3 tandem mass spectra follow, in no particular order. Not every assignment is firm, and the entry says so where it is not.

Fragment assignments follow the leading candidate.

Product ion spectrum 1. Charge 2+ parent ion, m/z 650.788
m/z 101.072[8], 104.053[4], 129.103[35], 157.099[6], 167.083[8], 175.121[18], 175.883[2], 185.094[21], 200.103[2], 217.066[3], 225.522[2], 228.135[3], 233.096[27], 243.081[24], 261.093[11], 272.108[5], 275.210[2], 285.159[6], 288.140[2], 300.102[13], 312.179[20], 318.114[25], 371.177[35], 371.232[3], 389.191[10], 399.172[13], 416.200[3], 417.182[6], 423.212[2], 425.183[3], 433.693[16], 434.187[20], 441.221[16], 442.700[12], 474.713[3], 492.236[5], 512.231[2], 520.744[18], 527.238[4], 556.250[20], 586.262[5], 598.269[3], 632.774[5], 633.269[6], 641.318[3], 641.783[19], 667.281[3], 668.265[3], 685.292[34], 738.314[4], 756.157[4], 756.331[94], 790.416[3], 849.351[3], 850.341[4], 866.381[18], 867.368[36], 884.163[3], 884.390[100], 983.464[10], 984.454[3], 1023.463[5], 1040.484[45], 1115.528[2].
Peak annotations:
175.121	y1 +R
312.179	y2 +H
441.221	y3 +E
556.250	y4 +D
685.292	y5 +E
756.331	y6 +A
884.390	y7 +Q
442.700	y7++
983.464	y8 +V
492.236	y8++
1040.484	y9 +G
520.744	y9++
586.262	y10++ +M
261.093	b2 +EM
318.114	b3 +G
417.182	b4 +V
423.212	y3-H2O
667.281	y5-H2O
668.265	y5-NH3
738.314	y6-H2O
866.381	y7-H2O
867.368	y7-NH3
433.693	y7-H2O++
434.187	y7-NH3++
1023.463	y9-NH3
512.231	y9-NH3++
243.081	b2-H2O
300.102	b3-H2O
399.172	b4-H2O
527.238	b5-H2O
598.269	b6-H2O
233.096	a2
641.783	precursor-H2O++
129.103	int(GV-CO)
157.099	int(GV)
200.103	int(QA)
228.135	int(VQ)
285.159	int(GVQ)
288.140	int(MGV)
416.200	int(MGVQ)
101.072	Q immonium
104.053	M immonium
Best match: EMGVQAEDEHR - firm, 99%
Cleavages seen: 10 of 10; Protein match: UDP-N-acetylmuramoyl-tripeptide--D-alanyl-D-alanine ligase (murF, A0A4V0YQL1); Location: 369-379

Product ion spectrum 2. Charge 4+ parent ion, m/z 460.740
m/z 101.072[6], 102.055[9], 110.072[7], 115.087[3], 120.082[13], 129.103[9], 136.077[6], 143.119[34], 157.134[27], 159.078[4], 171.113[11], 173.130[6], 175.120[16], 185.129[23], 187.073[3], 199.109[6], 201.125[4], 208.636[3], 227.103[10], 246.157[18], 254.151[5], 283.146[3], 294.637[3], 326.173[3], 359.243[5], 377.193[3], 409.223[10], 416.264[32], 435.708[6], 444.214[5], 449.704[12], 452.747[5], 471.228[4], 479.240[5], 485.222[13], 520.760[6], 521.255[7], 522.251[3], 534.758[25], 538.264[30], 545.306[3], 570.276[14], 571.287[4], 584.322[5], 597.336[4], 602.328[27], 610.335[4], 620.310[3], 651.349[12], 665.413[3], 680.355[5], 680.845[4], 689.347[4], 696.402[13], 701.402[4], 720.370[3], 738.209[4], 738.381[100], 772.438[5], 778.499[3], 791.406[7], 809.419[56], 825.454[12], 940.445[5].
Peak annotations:
175.120	y1 +R
246.157	y2 +A
359.243	y3 +L
416.264	y4 +G
208.636	y4++
545.306	y5 +E
602.328	y6 +G
701.402	y7 +V
772.438	y8 +A
680.355	y14++
171.113	b2 +AV
940.445	b9
534.758	b10++ +Q
570.276	b11++ +A
584.322	y6-H2O
143.119	a2
101.072	Q immonium
102.055	E immonium
110.072	H immonium
120.082	F immonium
136.077	Y immonium
Best match: AVFYHGGHAQAVGEGLAR - firm, 99%
Cleavages seen: 11 of 17; Protein match: UDP-N-acetylmuramoyl-tripeptide--D-alanyl-D-alanine ligase (murF, A0A4V0YQL1); Location: 392-409

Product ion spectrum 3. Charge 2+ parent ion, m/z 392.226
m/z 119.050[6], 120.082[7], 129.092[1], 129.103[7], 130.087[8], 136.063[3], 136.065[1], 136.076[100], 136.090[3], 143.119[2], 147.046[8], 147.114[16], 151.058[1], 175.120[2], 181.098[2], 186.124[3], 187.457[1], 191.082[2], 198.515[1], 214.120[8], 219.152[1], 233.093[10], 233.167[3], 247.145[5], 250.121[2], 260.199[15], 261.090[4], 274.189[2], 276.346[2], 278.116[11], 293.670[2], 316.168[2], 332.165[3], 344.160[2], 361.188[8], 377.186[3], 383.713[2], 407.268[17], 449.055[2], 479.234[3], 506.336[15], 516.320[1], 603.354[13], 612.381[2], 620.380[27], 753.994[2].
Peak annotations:
147.114	y1 +K
407.268	y3 +LF
214.120	b3 +GGV
377.186	b4 +Y
129.103	y1-H2O
130.087	y1-NH3
186.124	a3
383.713	precursor-NH3++
120.082	F immonium
136.076	Y immonium
Best match: GGVYLFK - speculative, 30% / other - fair, 70%

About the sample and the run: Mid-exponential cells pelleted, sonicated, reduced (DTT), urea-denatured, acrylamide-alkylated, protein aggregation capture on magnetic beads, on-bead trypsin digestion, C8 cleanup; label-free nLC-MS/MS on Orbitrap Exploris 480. Cleavage enzyme: trypsin. Acquisition: HCD on Orbitrap Exploris 480.